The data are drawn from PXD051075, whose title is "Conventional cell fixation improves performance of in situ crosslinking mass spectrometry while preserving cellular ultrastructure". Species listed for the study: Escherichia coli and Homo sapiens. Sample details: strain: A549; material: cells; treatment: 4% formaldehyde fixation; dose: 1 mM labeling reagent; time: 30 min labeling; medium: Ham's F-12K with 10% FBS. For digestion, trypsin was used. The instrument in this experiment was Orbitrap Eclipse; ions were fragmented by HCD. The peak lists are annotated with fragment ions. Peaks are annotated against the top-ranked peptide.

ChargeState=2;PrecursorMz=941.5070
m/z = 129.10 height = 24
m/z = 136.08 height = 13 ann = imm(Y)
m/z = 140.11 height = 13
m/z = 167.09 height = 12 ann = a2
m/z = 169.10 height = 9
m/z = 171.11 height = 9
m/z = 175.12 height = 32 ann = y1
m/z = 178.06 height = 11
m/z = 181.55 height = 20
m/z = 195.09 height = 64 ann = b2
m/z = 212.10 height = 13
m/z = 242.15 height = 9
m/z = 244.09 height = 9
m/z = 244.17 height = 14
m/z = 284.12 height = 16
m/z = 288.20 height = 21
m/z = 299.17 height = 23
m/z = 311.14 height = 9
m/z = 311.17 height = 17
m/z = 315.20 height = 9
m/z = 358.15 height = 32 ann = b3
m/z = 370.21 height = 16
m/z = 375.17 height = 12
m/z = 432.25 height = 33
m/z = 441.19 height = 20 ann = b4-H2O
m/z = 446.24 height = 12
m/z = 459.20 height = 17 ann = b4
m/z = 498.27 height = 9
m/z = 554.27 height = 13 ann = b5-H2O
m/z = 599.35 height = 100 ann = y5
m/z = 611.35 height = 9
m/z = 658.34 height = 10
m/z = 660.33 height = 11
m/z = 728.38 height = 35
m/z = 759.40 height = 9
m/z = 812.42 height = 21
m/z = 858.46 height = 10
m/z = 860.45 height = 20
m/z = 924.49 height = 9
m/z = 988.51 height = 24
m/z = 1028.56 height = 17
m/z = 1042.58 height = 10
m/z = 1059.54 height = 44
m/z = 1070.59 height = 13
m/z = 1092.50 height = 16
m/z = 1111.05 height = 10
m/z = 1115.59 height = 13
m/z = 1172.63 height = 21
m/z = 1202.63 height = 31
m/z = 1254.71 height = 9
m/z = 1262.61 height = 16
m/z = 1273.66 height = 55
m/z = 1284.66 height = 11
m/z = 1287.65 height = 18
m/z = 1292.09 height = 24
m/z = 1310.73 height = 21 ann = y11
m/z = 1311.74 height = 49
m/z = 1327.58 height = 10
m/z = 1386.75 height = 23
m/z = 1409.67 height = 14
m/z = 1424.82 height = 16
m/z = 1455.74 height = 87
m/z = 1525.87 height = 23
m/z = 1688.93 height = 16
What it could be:
1. GHYTIGK(+56.03)EIIDPVLDR	about even, 40%